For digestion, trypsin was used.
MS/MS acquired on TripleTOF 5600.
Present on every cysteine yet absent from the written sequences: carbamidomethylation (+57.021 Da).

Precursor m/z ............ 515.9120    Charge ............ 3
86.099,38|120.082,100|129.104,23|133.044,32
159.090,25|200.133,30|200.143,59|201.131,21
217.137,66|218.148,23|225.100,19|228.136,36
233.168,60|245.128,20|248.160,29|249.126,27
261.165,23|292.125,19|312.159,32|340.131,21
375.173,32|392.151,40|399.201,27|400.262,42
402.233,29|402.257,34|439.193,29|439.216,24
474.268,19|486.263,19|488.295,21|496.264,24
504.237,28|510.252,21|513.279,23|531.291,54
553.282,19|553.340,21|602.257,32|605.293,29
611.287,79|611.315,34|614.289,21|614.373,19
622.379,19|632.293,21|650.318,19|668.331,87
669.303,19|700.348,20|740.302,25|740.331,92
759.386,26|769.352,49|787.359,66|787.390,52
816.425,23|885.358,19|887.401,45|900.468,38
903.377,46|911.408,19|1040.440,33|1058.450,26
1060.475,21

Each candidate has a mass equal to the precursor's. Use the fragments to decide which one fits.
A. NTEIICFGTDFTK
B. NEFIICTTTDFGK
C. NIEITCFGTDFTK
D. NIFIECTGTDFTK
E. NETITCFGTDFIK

Answer: D, NIFIECTGTDFTK.

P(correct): 99%
Peak identities:
mz,ion
86.099,immonium L/I
120.082,immonium F
129.104,y1-H2O
133.044,immonium C(cam)
200.143,a2
228.136,b2
248.160,y2
488.295,b4
510.252,y4
611.315,y5
650.318,y6-H2O
668.331,y6
911.408,y8-H2O
1040.440,y9-H2O
1058.450,y9